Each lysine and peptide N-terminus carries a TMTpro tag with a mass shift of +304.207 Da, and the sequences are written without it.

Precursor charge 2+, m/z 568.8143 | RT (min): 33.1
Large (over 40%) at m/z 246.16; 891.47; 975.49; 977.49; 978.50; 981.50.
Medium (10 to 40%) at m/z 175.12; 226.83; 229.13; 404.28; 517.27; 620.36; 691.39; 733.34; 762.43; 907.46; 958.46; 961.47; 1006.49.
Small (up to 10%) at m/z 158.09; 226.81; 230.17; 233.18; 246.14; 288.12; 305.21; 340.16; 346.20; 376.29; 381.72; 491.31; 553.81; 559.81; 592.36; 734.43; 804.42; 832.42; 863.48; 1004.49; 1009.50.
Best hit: VSEAAEAR [0.99]
PTMs: only the fixed ones
Molecular formula: C41[13C]7H82N12[15N]2O17
Calculated monoisotopic mass: 1135.6158 Da
Precursor error: -1.5 ppm
Intensity explained: 42%
Precursor neutral mass: 1135.614 Da
Residues whose order the peaks leave open: none
Marked peaks: y(2)+ = 246.16, b(6)+ = 891.47, b(5)+ = 762.43, y(1)+ = 175.12, y(5)+ = 517.27, b(3)+ = 620.36, b(4)+ = 691.39, b(1)+ = 404.28, y(7)+ = 733.34, y(2)-NH3+ = 229.13, y(1)-NH3+ = 158.09, tag ion = 305.21, prec-H2O++ = 559.81, a(1)+ = 376.29, b(2)+ = 491.31, a(6)+ = 863.48, a(5)+ = 734.43, a(3)+ = 592.36, SEA internal = 288.12

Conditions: The protein sample was treated with trypsin for digestion. Instrument for these spectra: Orbitrap Fusion Lumos.